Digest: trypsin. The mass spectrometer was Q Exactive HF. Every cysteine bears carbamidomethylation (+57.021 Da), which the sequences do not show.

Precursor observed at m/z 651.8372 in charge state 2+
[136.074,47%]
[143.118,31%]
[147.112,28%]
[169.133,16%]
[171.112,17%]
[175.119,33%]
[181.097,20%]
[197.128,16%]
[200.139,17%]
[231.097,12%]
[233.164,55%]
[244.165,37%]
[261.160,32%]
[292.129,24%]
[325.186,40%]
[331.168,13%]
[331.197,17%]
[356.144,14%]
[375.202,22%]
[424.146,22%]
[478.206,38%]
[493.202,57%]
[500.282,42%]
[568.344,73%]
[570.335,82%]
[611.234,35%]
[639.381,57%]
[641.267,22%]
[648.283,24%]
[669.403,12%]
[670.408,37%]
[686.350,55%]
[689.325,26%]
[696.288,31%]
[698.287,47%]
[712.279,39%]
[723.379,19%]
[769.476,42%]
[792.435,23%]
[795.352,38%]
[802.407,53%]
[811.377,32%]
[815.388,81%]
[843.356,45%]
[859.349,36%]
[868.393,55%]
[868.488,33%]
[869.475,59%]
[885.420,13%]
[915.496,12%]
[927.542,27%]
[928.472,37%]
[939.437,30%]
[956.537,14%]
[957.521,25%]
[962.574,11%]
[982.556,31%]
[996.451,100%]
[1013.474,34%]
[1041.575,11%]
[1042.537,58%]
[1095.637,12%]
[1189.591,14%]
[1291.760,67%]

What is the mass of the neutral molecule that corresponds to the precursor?
1301.660 Da, where the mass equals 2 times (m/z − 1.00728).

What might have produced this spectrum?
IFNIEGEPLDR, very high, 99%

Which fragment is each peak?
175.119 -> y1, 233.164 -> a2, 261.160 -> b2, 375.202 -> b3, 500.282 -> y4, 686.350 -> y6, 815.388 -> y7, 928.472 -> y8, 1189.591 -> y10
Probable second peptide in the scan: VAPEEHPVLLTEAPLNPK [z=3] - 147.112 -> y1, 171.112 -> b2, 244.165 -> y2, 568.344 -> y5, 639.381 -> y6, 869.475 -> y8, 982.556 -> y9, 1095.637 -> y10, 1291.760 -> y12